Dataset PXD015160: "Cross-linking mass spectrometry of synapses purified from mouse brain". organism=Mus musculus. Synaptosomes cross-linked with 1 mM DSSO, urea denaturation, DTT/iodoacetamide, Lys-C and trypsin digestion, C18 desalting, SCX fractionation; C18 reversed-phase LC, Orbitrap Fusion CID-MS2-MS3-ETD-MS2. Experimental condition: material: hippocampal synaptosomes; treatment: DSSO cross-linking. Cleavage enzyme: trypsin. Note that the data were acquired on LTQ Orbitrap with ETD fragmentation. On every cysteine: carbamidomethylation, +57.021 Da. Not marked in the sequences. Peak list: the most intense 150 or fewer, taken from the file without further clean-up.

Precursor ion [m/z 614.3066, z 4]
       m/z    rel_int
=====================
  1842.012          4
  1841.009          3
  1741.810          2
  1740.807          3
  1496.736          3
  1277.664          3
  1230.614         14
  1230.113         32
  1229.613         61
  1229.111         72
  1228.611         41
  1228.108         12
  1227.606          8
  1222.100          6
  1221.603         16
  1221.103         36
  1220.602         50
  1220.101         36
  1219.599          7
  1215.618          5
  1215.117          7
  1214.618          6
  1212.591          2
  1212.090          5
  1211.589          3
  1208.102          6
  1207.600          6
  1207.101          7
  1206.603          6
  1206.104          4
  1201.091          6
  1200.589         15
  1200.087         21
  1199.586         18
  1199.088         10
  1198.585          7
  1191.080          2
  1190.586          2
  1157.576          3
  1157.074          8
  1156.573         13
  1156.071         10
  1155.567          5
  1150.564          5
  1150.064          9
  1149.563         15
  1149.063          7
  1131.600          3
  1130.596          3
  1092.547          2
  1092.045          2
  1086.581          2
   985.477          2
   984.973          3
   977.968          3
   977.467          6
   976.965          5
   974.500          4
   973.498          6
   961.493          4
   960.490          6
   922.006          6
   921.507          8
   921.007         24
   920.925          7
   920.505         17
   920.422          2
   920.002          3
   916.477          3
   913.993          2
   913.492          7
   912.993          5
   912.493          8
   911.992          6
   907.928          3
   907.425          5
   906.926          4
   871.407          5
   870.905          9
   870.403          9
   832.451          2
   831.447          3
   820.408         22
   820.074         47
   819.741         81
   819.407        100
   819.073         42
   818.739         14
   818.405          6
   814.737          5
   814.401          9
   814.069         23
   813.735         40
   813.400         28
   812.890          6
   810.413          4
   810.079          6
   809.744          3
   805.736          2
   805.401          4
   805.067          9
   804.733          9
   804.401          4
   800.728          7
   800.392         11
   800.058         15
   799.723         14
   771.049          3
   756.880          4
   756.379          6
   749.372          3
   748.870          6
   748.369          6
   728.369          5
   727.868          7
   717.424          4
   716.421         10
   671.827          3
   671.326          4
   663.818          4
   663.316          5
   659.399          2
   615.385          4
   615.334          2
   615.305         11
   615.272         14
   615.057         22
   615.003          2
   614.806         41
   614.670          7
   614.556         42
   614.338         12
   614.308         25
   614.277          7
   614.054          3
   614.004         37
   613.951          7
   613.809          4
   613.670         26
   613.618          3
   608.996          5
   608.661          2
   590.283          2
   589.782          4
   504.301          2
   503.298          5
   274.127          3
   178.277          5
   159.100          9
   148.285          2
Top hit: QLPFRGDEGIFEESFIEERR - very high
Monoisotopic mass: 2453.1975 Da
Precursor mass error: -0.1 ppm
Matched intensity: 22%
Bonds covered: 9 of 19
Protein match: Sorting nexin 12 (Snx12, Q3V2H3)
Taxon: Mus musculus
Residues the ladder does not order: L2-F4, G9-I10, E12-R19
Identified fragments: 159.100 is z1, 503.298 is c4, 504.301 is c4 isotope, 589.782 is z9(2+), 590.283 is z9(2+) isotope, 614.308 is precursor(4+), 614.556 is precursor(4+) isotope, 614.806 is precursor(4+) 2nd isotope, 615.057 is precursor(4+) 3rd isotope, 659.399 is c5, 663.316 is z10(2+), 663.818 is z10(2+) isotope, 716.421 is c6, 717.424 is c6 isotope, 748.369 is z12(2+), 748.870 is z12(2+) isotope, 749.372 is z12(2+) 2nd isotope, 818.739 is precursor(3+), 831.447 is c7, 832.451 is c7 isotope, 870.403 is z14(2+), 870.905 is z14(2+) isotope, 871.407 is z14(2+) 2nd isotope, 960.490 is c8, 961.493 is c8 isotope, 976.965 is z16(2+), 977.467 is z16(2+) isotope, 977.968 is z16(2+) 2nd isotope, 1130.596 is c10, 1131.600 is c10 isotope, 1149.063 is c19(2+), 1149.563 is c19(2+) isotope, 1150.064 is c19(2+) 2nd isotope, 1150.564 is c19(2+) 3rd isotope, 1155.567 is z19(2+), 1156.071 is z19(2+) isotope, 1156.573 is z19(2+) 2nd isotope, 1157.074 is z19(2+) 3rd isotope, 1227.606 is precursor(2+), 1228.108 is precursor(2+) isotope, 1277.664 is c11, 1496.736 is z12+H, 1740.807 is z14+H, 1741.810 is z14+H isotope